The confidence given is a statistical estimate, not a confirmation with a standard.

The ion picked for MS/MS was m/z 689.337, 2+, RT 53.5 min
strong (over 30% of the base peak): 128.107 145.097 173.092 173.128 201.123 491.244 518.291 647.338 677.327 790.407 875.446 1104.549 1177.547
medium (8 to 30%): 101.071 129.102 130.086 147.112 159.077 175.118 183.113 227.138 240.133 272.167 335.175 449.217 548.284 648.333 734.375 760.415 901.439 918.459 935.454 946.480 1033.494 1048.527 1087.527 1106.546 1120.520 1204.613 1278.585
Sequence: VTGSDQIEVNGMK
Estimated confidence: confident
Modifications: none
Theoretical neutral mass: 1376.6606 Da
Bond coverage: 11 of 12
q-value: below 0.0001
Protein: Pseudouridine synthase (BATR1942_09460, A0ABN3ZA07)
Location: 42-54
Stretches of unproven order: G11-M12
Identified fragments:
101.07 Imm-Q
129.10 y(1)-H2O+
130.09 y(1)-NH3+
147.11 y(1)+
159.08 TG internal
173.13 a(2)+
183.11 b(2)-H2O+
201.12 b(2)+
240.13 b(3)-H2O+
335.18 y(3)+
449.22 y(4)+
548.28 y(5)+
677.33 y(6)+
790.41 y(7)+
901.44 y(8)-NH3+
918.46 y(8)+
1033.49 y(9)+
1120.52 y(10)+
1177.55 y(11)+
1278.59 y(12)+
Probably mixed in: TAVGTADLGVSQEK [z=2] - b(2)+ 173.09, y(4)+ 491.24, y(6)+ 647.34, y(7)+ 760.42, y(8)+ 875.45, y(9)+ 946.48, y(11)+ 1104.55

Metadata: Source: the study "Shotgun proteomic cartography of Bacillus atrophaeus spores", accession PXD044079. Species of origin: Bacillus atrophaeus ATCC 9372. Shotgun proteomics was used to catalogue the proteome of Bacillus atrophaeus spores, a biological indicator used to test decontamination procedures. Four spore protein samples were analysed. Sample details: strain: ATCC 9372; material: spores; extract: SDS-PAGE single band, trypsin digest. Digestion protease: trypsin. The data come from Q Exactive HF.